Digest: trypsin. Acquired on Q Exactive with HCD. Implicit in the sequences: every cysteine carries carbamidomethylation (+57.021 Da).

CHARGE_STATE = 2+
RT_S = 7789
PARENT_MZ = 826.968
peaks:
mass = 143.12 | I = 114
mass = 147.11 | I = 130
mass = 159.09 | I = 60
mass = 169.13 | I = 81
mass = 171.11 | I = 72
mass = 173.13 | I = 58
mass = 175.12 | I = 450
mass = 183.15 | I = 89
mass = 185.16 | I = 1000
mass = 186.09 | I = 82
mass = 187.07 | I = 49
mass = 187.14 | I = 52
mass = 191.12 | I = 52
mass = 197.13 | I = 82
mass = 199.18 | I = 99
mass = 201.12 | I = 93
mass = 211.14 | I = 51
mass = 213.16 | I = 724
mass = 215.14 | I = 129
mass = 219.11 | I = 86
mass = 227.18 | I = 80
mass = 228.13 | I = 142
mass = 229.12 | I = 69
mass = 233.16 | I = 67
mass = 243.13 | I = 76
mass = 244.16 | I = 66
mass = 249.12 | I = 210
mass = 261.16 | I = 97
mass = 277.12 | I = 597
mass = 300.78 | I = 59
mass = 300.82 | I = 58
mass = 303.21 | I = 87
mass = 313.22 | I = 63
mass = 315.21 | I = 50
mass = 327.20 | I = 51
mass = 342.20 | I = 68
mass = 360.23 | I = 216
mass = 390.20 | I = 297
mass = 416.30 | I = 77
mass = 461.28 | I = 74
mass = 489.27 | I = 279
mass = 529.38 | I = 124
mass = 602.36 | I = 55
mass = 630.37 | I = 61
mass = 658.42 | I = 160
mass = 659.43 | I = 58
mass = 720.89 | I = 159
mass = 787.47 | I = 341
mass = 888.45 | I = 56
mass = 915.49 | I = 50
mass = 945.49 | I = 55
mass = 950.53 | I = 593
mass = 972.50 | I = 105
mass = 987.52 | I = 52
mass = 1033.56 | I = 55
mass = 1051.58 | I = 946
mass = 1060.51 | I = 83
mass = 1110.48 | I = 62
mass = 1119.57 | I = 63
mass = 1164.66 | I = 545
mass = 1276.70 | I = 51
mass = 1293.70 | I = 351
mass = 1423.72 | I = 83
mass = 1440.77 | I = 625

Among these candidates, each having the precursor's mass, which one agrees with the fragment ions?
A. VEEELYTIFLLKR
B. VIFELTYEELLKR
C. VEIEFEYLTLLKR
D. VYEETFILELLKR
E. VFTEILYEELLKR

B. Matching the b and y ions to the spectrum gives 5 for A, 16 for B, 6 for C, 5 for D and 7 for E.

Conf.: confident
Ions assigned: 175.12 y1; 303.21 y2; 416.30 y3; 529.38 y4; 658.42 y5; 787.47 y6; 950.53 y7; 1051.58 y8; 1164.66 y9; 1293.70 y10; 1440.77 y11; 720.89 y11++; 213.16 b2; 360.23 b3; 489.27 b4; 602.36 b5; 1033.56 y8-H2O; 185.16 a2; 461.28 a4; 187.14 LT-CO internal; 197.13 LT-H2O internal; 199.18 LL-CO internal; 215.14 LT internal; 227.18 LL internal; 233.16 IF-CO internal; 243.13 EL internal; 249.12 FE-CO internal; 261.16 IF internal; 277.12 FE internal; 390.20 IFE internal